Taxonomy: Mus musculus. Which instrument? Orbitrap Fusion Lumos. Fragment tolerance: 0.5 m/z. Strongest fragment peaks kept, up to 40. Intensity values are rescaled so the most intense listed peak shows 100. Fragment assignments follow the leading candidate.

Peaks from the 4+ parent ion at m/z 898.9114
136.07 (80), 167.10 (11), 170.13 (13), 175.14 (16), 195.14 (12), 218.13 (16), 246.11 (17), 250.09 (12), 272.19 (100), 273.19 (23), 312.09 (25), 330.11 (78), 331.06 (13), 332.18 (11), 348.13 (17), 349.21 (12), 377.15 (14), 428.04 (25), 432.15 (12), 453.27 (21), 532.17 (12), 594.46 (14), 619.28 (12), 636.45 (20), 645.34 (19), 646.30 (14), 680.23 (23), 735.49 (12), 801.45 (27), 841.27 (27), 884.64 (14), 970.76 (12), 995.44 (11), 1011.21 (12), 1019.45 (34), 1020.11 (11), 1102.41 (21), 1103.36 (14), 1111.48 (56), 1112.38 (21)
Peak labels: none
ID: no confident match
Precursor neutral mass: 3591.616 Da